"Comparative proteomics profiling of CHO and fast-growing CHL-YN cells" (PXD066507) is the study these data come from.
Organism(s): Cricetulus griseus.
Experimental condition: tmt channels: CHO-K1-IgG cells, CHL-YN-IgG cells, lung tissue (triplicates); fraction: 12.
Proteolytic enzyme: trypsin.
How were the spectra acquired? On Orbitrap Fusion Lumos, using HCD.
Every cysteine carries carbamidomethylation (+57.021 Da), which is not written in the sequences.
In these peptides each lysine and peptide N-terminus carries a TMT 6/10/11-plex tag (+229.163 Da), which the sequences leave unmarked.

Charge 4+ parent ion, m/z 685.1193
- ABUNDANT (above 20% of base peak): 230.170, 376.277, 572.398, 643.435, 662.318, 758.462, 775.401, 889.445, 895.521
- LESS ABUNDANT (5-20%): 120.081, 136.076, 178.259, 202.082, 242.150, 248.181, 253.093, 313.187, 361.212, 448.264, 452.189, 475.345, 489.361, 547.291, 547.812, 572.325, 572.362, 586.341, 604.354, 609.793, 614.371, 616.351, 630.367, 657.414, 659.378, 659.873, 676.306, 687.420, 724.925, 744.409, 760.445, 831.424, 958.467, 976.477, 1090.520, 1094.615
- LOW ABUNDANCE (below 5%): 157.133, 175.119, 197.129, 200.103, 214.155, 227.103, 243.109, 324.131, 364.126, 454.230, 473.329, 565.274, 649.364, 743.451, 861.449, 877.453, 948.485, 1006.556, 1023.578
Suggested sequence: MWDLNSNQAIQIAQHDAPVK - firm, 99%
Modified residues: only the fixed ones | Formula: C115[13C]8H195N31[15N]2O35S | Theoretical neutral mass: 2736.4423 Da | Matched intensity: 78% | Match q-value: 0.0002 | Protein: mRNA export factor (Rae1, G3HBL0) | Residues: 112-131 | Precursor neutral mass: 2736.448 Da
Assigned peaks: 197.129 = internal PV | 200.103 = internal QA | 202.082 = internal NS | 214.155 = internal IQ-28 | 230.170 = tag ion | 242.150 = internal IQ | 243.109 = internal NQ | 253.093 = internal HD | 313.187 = internal QAI | 324.131 = internal HDA | 361.212 = b1 | 376.277 = y1 | 448.264 = y6^2 | 452.189 = internal AQHD | 475.345 = y2 | 547.291 = b2 | 547.812 = y8^2 | 572.398 = y3 | 604.354 = y9^2 | 643.435 = y4 | 659.378 = y10-18^2 | 659.873 = y10-17^2 | 662.318 = b3 | 724.925 = y11^2 | 758.462 = y5 | 760.445 = y12^2 | 775.401 = b4 | 861.449 = a5 | 889.445 = b5 | 895.521 = y6 | 948.485 = a6 | 958.467 = b6-18 | 976.477 = b6 | 1006.556 = y7-17 | 1023.578 = y7 | 1090.520 = b7 | 1094.615 = y8